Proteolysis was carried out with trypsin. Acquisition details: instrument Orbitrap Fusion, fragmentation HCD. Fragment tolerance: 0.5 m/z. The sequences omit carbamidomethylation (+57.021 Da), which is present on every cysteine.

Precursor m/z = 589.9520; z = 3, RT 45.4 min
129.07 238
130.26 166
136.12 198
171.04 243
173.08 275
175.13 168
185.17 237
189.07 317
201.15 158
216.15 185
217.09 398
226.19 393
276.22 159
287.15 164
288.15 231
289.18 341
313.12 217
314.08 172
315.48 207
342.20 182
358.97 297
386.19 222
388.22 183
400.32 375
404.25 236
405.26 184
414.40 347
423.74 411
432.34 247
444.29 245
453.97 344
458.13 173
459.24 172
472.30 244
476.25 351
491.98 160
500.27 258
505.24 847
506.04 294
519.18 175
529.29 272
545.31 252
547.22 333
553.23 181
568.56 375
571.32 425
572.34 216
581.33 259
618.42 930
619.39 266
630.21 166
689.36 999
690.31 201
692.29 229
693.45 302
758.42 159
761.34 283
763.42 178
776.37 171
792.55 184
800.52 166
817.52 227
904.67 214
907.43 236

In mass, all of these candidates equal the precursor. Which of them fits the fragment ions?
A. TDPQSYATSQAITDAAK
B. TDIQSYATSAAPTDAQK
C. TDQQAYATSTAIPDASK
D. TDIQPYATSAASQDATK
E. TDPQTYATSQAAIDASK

A, namely TDPQSYATSQAITDAAK. A count of matched b and y ions gives 13 for A, 5 for B, 4 for C, 3 for D and 3 for E.

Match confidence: secure, 99%
Fragment ions: 689.36: y7, 618.42: y6, 505.24: y5, 423.74: b8-H2O^2, 217.09: b2, 476.25: b9^2, 289.18: y3, 189.07: a2, 506.04: y5 isotope, 529.29: b5, 619.39: y6 isotope, 129.07: y1-H2O, 404.25: y4, 692.29: b6, 817.52: y8, 386.19: y4-H2O, 690.31: y7 isotope, 136.12: imm. Y, 763.42: b7, 201.15: y2-NH3